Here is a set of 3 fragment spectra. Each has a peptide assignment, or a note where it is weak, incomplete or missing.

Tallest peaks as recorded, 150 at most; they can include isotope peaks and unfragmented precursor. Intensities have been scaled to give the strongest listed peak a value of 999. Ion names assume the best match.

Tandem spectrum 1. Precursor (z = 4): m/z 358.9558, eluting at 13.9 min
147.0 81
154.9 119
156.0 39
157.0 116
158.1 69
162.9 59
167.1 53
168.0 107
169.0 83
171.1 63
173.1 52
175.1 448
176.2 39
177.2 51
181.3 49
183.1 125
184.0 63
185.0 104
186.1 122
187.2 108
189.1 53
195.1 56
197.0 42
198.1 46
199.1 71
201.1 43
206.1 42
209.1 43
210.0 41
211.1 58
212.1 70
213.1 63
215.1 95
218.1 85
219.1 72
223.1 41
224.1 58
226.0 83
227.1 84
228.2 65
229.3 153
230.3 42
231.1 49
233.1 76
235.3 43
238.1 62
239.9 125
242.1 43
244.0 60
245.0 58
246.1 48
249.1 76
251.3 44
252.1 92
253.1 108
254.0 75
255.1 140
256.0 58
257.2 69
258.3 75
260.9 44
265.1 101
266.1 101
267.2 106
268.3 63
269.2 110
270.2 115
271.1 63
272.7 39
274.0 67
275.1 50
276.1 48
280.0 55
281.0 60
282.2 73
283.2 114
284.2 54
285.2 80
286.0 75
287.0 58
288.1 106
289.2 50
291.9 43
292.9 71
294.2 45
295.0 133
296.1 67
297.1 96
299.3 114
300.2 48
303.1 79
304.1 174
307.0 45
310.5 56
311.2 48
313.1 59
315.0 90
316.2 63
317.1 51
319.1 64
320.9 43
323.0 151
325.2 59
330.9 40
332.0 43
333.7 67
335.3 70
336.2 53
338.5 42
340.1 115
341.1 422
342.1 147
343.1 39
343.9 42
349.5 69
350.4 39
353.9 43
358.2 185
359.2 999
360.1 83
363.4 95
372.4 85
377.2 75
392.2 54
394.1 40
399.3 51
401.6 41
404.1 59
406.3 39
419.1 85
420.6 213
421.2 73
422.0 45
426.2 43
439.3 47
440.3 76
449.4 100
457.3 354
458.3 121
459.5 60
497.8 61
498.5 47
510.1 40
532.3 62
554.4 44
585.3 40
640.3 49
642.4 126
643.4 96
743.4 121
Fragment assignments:
175.1,y1
457.3,y4
229.3,y4++
585.3,y5
642.4,y6
743.4,y7
257.2,a3
157.0,b2 or y1-H2O
458.3,y4 13C
Sequence: GVQGPPGPTGKPGKR
Conf.: very high
Chemical formula: C62H105N21O18 | Measured neutral mass: 1431.794 Da | Residues the ladder does not order: G1-P8, P12-K14

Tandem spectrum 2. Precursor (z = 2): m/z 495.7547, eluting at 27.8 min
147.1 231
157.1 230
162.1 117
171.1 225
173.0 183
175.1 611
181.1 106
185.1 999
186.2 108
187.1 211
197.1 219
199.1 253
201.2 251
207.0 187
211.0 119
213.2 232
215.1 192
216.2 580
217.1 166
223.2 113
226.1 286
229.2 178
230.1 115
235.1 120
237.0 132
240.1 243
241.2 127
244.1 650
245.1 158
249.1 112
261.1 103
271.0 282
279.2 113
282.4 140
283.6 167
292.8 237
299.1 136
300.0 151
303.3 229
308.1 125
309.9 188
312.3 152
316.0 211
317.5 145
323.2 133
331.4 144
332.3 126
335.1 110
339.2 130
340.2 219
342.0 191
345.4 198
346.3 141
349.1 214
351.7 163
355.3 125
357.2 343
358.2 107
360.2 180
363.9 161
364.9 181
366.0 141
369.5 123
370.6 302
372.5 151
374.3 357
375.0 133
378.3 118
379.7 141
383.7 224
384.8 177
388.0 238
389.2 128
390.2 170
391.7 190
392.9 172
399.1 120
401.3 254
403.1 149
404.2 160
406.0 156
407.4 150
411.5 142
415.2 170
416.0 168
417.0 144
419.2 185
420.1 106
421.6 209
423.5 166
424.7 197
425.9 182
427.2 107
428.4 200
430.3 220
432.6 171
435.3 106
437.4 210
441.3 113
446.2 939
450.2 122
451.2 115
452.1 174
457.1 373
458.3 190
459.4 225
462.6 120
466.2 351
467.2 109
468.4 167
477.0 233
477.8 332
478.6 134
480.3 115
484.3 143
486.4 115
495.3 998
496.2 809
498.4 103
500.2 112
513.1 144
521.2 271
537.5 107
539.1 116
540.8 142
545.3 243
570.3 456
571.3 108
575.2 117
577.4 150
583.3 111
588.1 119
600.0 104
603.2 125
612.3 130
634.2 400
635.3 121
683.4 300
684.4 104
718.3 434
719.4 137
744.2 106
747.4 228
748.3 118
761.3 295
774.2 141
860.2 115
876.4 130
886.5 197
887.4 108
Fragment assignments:
175.1,y1
303.3,y2
374.3,y3
521.2,y4
634.2,y5
747.4,y6
876.4,y7
244.1,b2
357.2,b3
157.1,y1-H2O
226.1,b2-H2O
339.2,b3-H2O
340.2,b3-NH3
216.2,a2
358.2,b3 13C
635.3,y5 13C
748.3,y6 13C
Sequence: NELLM(ox)AQR
Conf.: very high
Chemical formula: C40H71N13O14S | Measured neutral mass: 989.495 Da | Residues the ladder does not order: none

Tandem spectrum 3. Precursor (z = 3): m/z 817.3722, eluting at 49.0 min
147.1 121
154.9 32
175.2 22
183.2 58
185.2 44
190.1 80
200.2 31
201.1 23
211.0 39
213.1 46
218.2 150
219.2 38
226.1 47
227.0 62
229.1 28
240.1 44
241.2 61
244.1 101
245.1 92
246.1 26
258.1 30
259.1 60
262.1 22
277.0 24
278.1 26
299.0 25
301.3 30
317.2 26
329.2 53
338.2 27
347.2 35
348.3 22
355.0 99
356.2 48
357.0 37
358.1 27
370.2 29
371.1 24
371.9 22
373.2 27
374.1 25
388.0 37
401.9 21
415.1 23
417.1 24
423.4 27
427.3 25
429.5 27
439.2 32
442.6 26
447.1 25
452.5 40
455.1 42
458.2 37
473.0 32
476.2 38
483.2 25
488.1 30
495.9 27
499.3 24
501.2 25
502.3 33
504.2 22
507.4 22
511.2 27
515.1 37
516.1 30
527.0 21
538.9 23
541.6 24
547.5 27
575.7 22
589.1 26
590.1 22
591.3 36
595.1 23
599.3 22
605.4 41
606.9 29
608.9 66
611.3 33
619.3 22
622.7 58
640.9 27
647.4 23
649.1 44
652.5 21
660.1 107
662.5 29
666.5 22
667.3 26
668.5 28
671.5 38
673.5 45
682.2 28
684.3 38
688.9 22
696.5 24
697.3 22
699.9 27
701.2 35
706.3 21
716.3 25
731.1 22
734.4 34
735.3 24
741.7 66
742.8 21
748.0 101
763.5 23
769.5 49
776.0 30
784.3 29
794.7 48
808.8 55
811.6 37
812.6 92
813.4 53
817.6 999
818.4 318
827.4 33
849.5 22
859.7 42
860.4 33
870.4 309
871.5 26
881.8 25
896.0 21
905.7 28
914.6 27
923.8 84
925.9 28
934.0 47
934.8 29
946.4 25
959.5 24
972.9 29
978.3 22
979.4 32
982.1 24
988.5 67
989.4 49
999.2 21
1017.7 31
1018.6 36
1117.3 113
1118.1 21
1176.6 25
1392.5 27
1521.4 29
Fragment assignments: no assignments
Sequence: unidentified
Measured neutral mass: 2449.095 Da

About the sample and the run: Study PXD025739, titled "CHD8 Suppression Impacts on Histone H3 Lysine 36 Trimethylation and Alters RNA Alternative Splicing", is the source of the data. Organism of origin: Homo sapiens. Sample conditions: strain: iPSC-derived neural progenitor line GM8330-8; material: nuclear fraction; treatment: CHD8 immunoprecipitation (antibody NB100-60418, C-terminal); extract: co-immunoprecipitate, in-gel trypsin digest. The peptides come from proteins digested with trypsin. Mass spectrometer: Orbitrap Fusion. Fragmentation method: HCD. Low-resolution MS/MS; allow 0.5 m/z on fragment masses.